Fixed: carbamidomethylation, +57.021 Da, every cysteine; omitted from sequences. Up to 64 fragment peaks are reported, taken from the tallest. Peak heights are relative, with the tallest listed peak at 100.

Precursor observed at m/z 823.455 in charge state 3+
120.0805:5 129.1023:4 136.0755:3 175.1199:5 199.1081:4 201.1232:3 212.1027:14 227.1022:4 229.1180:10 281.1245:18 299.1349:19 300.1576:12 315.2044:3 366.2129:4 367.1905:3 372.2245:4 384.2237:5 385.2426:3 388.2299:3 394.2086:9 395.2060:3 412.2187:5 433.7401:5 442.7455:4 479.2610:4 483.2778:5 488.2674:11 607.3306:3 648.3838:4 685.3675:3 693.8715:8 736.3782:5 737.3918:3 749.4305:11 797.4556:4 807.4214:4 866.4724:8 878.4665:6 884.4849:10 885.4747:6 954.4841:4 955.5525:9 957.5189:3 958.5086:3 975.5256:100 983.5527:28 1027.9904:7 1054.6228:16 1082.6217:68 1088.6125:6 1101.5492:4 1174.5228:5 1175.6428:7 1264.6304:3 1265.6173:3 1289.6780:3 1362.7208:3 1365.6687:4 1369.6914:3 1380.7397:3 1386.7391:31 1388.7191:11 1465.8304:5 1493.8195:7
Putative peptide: VGRIELESVVPNSLPETFINVR, confident
Modified residues: none | Elemental formula: C110H182N30O34 | Bond coverage: 14 of 21 | Protein: Complement component c3b, tandem duplicate 1 (LOC127354096, A0A8C4GSL5) | Location: 1075-1096 | Organism: Dicentrarchus labrax | Measured neutral mass: 2467.343 Da | Stretches of unproven order: V1-E5, L6-E7, F18-I19, N20-V21
Interpreted peaks: 120.0805 -> immonium F; 129.1023 -> a2+; 175.1199 -> y1+; 199.1081 -> internal PE-CO; 201.1232 -> internal SL; 212.1027 -> internal PN; 227.1022 -> internal PE; 281.1245 -> internal PNS-H2O; 299.1349 -> internal PNS; 366.2129 -> y6-H2O++; 388.2299 -> y3+; 412.2187 -> internal PNSL; 433.7401 -> b8-H2O++; 442.7455 -> b8++; 479.2610 -> y8-H2O++; 483.2778 -> b9-H2O++; 488.2674 -> y8++; 648.3838 -> y5+; 693.8715 -> y12++; 749.4305 -> y6+; 797.4556 -> b7+; 866.4724 -> b8-H2O+; 878.4665 -> y7+; 884.4849 -> b8+; 955.5525 -> a9+; 957.5189 -> y17++; 958.5086 -> y8-NH3+; 975.5256 -> y8+; 983.5527 -> b9+; 1054.6228 -> a10+; 1082.6217 -> b10+; 1088.6125 -> y9+; 1175.6428 -> y10+; 1289.6780 -> y11+; 1380.7397 -> b13+; 1386.7391 -> y12+; 1465.8304 -> a14+; 1493.8195 -> b14+
Another precursor seems to contribute: IDAITTDDAGKTYFFAGPIYMR, charge 3, m/z 822.74; its peaks: 229.1180 -> b2+; 300.1576 -> b3+; 736.3782 -> y6+; 807.4214 -> y7+; 954.4841 -> y8+; 1101.5492 -> b11+; 1365.6687 -> y11+

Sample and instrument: Derived from Dicentrarchus labrax. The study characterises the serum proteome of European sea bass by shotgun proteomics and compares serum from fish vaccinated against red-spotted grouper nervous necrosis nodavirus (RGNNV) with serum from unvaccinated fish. Serum proteins run briefly into SDS-PAGE, excised as a single band, trypsin digested; peptides separated by reverse-phase nanoLC (Vanquish Neo) and analysed label-free on an Orbitrap Exploris 480. Conditions of this sample: material: blood serum. Proteins were proteolysed with trypsin. The measurements were made on Orbitrap Exploris 480.